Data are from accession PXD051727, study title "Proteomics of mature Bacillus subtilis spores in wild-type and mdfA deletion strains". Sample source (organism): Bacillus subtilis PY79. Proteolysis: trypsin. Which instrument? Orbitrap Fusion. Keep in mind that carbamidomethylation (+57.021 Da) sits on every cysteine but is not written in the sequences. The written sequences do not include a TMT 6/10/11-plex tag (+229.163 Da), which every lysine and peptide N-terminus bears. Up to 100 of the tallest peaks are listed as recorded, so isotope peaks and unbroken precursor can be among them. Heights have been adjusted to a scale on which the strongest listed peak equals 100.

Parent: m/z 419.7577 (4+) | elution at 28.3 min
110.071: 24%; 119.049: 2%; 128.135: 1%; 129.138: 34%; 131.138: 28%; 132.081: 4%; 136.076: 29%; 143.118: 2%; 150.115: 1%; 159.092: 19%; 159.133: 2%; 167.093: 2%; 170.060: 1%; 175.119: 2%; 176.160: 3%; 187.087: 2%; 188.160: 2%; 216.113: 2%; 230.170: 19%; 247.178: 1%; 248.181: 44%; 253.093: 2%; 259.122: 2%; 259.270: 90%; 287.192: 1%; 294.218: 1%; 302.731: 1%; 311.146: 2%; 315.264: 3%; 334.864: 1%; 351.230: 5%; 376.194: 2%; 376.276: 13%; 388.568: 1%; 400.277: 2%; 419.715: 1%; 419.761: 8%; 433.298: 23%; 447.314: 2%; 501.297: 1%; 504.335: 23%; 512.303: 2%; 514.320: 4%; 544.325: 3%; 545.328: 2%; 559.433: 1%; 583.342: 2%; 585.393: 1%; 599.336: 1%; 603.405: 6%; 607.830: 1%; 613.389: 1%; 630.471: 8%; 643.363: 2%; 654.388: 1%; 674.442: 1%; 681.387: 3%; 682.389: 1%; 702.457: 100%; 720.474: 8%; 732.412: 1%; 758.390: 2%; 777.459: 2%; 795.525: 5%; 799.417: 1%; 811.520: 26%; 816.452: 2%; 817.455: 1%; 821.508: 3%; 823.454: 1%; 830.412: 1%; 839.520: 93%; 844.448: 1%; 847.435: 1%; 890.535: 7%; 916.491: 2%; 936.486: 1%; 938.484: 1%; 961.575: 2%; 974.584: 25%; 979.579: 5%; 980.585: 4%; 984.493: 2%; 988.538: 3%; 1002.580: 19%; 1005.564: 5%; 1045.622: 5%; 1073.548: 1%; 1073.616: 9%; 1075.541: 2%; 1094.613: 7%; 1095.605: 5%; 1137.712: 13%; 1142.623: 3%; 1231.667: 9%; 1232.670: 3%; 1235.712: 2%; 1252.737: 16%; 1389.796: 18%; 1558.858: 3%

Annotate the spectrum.
376.28 is y1+ +K, 433.30 is y2+ +G, 504.34 is y3+ +A, 603.41 is y4+ +V, 674.44 is y5+ +A, 294.22 is b1++ +K, 702.46 is b2+ +D, 839.52 is b3+ +H, 1002.58 is b4+ +Y, 334.86 is b4+++, 1073.62 is b5+ +A, 585.39 is y4-H2O+, 821.51 is b3-H2O+, 559.43 is a1+, 811.52 is a3+, 974.58 is a4+, 1045.62 is a5+, 419.76 is precursor++++, 253.09 is int DH, 110.07 is immonium H, 136.08 is immonium Y, 230.17 is tag ion, 128.14 is reporter, 129.14 is reporter, 131.14 is reporter

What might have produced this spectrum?
KDHYAVAGK [very strong]

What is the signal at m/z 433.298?
m/z 433.298 represents y2+, namely the last 2 residues (GK), charge 1+.

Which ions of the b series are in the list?
b1, b2, b3, b4 and b5.

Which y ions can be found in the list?
y1, y2, y3, y4 and y5.

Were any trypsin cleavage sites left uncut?
1 (after K1).